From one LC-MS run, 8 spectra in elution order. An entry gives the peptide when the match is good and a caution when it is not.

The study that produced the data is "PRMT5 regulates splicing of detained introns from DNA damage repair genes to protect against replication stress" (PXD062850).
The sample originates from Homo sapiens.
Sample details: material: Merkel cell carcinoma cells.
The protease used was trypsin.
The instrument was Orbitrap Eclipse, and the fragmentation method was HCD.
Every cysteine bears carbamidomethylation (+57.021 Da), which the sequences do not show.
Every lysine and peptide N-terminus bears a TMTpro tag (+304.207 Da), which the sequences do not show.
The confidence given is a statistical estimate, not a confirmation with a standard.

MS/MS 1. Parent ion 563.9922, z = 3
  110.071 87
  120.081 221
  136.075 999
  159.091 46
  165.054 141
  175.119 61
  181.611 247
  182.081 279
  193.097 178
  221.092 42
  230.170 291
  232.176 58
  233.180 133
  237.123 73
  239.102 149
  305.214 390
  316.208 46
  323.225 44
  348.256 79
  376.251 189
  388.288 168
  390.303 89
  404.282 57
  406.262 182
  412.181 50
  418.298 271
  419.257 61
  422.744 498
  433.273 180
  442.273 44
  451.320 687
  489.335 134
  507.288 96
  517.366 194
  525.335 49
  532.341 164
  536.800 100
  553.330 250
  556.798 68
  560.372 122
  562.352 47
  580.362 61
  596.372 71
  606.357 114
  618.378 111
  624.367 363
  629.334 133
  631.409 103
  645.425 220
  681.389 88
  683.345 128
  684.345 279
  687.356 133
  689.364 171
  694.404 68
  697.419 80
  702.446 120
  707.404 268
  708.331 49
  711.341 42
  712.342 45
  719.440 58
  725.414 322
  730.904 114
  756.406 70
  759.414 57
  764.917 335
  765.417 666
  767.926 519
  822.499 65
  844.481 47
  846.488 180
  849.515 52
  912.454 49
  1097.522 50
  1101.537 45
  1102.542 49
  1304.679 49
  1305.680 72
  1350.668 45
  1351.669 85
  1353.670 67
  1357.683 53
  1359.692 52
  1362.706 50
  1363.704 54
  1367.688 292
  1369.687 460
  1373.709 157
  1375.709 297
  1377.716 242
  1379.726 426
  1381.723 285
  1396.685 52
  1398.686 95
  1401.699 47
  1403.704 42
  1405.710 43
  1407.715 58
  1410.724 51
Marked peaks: no ion series assigned
First choice: no peptide assigned

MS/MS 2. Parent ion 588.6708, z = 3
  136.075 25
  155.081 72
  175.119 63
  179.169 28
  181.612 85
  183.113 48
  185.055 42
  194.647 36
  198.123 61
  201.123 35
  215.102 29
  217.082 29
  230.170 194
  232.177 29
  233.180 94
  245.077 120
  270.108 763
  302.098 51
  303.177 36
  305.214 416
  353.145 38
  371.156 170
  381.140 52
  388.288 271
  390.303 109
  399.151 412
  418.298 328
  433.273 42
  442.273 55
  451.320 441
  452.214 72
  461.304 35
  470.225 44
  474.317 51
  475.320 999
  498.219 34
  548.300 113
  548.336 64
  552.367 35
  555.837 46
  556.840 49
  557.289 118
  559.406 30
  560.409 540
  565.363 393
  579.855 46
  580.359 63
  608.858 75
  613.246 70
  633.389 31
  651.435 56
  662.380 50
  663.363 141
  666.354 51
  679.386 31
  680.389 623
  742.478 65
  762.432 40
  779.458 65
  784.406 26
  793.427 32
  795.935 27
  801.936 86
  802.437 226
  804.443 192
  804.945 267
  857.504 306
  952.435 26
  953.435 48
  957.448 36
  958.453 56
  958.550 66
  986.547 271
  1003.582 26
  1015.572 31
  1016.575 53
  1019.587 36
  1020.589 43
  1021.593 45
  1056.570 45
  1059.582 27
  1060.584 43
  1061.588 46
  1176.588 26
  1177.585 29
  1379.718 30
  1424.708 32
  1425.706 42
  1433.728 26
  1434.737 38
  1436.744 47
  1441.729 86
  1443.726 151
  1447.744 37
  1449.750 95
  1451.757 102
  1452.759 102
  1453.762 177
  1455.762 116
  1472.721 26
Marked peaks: 451.320 [y1+], 552.367 [y2+], 651.435 [y3+], 608.858 [y8++], 433.273 [b1+], 548.300 [b2+], 762.432 [b4+], 958.550 [b6-H2O+], 633.389 [a3+], 305.214 [intact tag]
First choice: QDLTTLDVTK with a sodium ion in place of a proton (+21.982 Da); the site is not settled
How sure: low

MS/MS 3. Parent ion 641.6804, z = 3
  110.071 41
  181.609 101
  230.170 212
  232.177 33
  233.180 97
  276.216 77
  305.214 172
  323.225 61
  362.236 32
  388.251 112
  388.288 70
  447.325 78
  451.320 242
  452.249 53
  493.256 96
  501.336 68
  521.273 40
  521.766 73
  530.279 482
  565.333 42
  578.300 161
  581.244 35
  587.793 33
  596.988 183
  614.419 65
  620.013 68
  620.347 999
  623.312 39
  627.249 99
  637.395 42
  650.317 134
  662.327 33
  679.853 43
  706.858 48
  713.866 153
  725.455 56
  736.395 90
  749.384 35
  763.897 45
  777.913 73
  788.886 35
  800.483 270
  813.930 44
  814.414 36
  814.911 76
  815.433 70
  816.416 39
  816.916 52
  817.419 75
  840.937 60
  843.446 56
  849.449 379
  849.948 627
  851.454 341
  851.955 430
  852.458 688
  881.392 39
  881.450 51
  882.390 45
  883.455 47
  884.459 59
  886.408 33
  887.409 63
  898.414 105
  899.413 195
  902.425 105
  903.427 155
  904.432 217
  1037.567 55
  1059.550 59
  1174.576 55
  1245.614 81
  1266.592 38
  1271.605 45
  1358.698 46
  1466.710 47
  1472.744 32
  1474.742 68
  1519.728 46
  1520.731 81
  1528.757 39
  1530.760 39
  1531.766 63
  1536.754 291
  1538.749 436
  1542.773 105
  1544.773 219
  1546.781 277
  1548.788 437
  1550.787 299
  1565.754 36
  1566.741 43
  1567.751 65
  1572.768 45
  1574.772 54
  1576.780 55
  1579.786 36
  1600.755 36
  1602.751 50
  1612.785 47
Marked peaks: 451.320 [y1+], 637.395 [y2+], 1037.567 [y6+], 1174.576 [y7+], 587.793 [y7++], 1245.614 [y8+], 623.312 [y8++], 1358.698 [y9+], 679.853 [y9++], 736.395 [y10++], 452.249 [b1+], 565.333 [b2+], 501.336 [b2-CH4SO+], 614.419 [b3-CH4SO+], 620.347 [parent-CH4SO+++], 305.214 [intact tag]
First choice: M(+15.99)LLADQGQSWK and a sodium ion in place of a proton (+21.982 Da), position not fixed by the fragments
How sure: low

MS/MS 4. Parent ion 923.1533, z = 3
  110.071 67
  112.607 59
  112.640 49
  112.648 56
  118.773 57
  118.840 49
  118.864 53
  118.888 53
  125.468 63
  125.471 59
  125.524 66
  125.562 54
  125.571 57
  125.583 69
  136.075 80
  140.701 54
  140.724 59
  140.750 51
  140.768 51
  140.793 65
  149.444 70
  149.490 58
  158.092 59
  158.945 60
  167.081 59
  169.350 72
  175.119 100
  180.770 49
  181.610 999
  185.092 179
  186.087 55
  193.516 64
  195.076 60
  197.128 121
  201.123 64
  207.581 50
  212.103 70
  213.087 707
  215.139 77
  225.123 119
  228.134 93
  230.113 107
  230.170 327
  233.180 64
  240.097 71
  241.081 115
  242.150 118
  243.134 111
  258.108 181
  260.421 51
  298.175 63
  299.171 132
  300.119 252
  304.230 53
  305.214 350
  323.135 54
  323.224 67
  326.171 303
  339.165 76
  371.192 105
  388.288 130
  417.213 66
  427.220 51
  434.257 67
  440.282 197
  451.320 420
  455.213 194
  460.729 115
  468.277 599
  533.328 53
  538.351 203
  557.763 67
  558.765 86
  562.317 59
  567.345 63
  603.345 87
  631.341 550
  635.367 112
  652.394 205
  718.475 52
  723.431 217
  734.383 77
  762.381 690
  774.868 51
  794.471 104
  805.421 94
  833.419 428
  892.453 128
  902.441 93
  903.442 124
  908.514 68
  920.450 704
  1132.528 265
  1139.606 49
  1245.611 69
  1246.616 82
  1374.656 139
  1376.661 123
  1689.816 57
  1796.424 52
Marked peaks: 451.320 [y1+], 538.351 [y2+], 652.394 [y3+], 723.431 [y4+], 794.471 [y5+], 908.514 [y6+], 468.277 [b1+], 631.341 [b2+], 762.381 [b3+], 833.419 [b4+], 920.450 [b5+], 1132.528 [b7+], 1245.611 [b8+], 1374.656 [b9+], 635.367 [y3-NH3+], 902.441 [b5-H2O+], 440.282 [a1+], 603.345 [a2+], 734.383 [a3+], 805.421 [a4+], 892.453 [a5+], 299.171 [internal-INA], 300.119 [internal-SPD], 326.171 [internal-PDL], 371.192 [internal-EIQ], 455.213 [internal-PDLE], 136.075 [imm(Y)], 305.214 [intact tag], 903.442 [b5-H2O+ M+1], 1246.616 [b8+ M+1]
First choice: YYMASPDLEIQEINAANSK at M+2
How sure: high
Elemental formula: C110[13C]14H195N25[15N]4O39S

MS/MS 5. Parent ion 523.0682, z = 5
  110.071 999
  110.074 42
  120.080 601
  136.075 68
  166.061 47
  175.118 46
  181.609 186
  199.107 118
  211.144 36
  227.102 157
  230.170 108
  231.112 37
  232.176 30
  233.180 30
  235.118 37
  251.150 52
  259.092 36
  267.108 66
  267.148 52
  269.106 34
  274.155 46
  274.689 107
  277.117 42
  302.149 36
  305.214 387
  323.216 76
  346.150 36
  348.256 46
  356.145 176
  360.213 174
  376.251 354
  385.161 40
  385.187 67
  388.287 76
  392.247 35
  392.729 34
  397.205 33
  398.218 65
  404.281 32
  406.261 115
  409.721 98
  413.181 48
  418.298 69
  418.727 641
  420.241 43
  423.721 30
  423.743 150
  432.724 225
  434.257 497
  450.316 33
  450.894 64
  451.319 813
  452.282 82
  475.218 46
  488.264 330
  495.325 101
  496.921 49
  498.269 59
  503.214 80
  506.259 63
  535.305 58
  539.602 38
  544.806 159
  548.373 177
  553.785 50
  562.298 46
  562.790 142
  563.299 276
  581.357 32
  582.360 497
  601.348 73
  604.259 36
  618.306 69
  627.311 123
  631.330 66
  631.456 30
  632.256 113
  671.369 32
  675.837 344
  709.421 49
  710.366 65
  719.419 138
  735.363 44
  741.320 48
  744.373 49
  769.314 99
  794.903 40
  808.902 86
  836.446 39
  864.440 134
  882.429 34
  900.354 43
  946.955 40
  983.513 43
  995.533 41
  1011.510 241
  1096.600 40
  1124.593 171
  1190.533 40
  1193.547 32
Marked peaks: 451.319 [y1+], 582.360 [y2+], 719.419 [y3+], 360.213 [y3++], 995.533 [y5+], 498.269 [y5++], 562.790 [y6++], 627.311 [y7++], 675.837 [y8++], 450.894 [y8+++], 434.257 [b1+], 563.299 [b2+], 710.366 [b3+], 864.440 [b5+], 1011.510 [b6+], 1124.593 [b7+], 631.330 [b8++], 744.373 [b10++], 808.902 [b11++], 882.429 [b12++], 946.955 [b13++], 553.785 [y6-H2O++], 618.306 [y7-H2O++], 406.261 [a1+], 535.305 [a2+], 836.446 [a5+], 983.513 [a6+], 1096.600 [a7+], 199.107 [internal-PE-CO], 227.102 [internal-PE], 231.112 [internal-FT(-18.01)], 235.118 [internal-HP], 251.150 [internal-LH], 259.092 [internal-EE], 267.108 [internal-EH], 269.106 [internal-HM], 277.117 [internal-EF], 302.149 [internal-FT(-18.01)A], 356.145 [internal-PEE], 398.218 [internal-FLH], 503.214 [internal-PEEF], 632.256 [internal-PEEFE], 769.314 [internal-PEEFEH], 110.071 [imm(H)], 120.080 [imm(F)], 305.214 [intact tag]
First choice: EEFT(-18.01)AFLHPEEFEHMK
How sure: fairly high
Elemental formula: C109[13C]14H177N23[15N]4O33S

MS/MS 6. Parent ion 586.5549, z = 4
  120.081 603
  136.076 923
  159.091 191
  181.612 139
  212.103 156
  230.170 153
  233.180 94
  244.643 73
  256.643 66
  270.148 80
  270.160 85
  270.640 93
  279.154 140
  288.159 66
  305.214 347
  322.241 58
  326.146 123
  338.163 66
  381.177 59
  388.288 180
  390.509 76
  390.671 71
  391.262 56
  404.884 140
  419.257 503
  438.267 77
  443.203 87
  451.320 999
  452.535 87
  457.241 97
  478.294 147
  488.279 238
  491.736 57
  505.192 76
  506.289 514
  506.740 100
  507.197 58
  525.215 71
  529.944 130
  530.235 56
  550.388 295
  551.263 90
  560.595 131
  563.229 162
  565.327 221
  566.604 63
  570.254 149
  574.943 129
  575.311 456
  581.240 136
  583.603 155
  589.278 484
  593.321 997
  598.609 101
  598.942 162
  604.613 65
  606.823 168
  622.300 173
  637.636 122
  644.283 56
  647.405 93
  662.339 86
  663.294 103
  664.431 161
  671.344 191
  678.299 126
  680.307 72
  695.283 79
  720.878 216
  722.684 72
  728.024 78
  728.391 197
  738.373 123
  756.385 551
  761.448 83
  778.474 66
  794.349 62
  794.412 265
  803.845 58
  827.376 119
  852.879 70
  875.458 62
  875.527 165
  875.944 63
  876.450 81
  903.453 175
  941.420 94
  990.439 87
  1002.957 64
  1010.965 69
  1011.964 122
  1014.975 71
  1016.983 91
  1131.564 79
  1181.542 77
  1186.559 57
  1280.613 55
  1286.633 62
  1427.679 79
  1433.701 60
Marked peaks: no ion series assigned
First choice: not identified

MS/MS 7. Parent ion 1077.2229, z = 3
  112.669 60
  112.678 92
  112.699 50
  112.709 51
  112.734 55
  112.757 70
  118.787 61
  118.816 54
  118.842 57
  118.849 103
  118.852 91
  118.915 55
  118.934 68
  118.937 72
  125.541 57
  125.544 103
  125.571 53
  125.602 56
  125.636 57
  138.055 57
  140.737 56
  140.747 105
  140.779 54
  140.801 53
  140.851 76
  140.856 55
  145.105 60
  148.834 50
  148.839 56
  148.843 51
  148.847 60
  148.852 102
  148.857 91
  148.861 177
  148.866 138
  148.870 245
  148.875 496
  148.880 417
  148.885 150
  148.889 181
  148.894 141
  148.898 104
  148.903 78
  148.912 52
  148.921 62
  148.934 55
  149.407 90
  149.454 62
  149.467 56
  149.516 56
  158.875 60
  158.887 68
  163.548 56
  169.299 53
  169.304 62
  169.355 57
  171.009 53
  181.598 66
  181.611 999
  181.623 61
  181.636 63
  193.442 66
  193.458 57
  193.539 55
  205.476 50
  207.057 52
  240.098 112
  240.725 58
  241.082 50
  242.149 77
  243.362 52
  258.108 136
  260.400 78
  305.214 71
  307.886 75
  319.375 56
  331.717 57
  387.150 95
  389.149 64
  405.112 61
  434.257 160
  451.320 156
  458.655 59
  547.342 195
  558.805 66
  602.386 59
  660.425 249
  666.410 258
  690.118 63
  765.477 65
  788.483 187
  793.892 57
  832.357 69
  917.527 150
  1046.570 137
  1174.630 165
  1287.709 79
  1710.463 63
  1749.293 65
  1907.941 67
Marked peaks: 451.320 [y1+], 666.410 [y3+], 765.477 [y4+], 434.257 [b1+], 547.342 [b2+], 660.425 [b3+], 788.483 [b4+], 917.527 [b5+], 1046.570 [b6+], 1174.630 [b7+], 1287.709 [b8+], 305.214 [intact tag]
First choice: ELIQEEQIQEVECSVESEVSQK at M+1
How sure: high
Elemental formula: C124[13C]14H228N30[15N]4O51S

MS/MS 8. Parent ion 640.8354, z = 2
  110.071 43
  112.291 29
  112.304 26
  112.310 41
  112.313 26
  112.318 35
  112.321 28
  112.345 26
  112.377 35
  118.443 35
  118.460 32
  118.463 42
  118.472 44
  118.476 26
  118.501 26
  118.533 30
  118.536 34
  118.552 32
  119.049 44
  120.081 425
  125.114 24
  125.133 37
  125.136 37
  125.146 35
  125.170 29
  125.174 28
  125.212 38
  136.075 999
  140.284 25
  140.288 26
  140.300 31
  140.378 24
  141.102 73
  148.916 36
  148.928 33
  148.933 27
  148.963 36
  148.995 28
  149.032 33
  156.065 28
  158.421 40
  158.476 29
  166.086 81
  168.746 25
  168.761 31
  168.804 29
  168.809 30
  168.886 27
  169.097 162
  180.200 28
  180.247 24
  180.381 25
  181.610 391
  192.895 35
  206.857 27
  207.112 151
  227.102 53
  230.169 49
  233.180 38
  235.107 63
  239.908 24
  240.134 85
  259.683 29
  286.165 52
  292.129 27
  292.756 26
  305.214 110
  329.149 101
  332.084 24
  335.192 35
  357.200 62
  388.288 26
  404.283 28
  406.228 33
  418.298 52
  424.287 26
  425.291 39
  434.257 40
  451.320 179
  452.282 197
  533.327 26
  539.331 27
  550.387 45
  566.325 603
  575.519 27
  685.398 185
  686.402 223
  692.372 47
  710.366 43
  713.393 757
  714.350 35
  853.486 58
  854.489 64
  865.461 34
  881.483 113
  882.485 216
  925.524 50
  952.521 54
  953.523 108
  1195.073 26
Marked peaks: 166.086 [y1+], 329.149 [y2+], 452.282 [b1+], 566.325 [b2+], 713.393 [b3+], 881.483 [b5+], 952.521 [b6+], 424.287 [a1+], 685.398 [a3+], 853.486 [a5+], 141.102 [internal-PA-CO], 169.097 [internal-PA], 207.112 [internal-AY-CO], 235.107 [internal-AY], 240.134 [internal-PAA], 120.081 [imm(F)], 136.075 [imm(Y)], 305.214 [intact tag], 854.489 [a5+ M+1]
First choice: FNFPAAYF
How sure: fairly high
Elemental formula: C59[13C]7H86N10[15N]2O14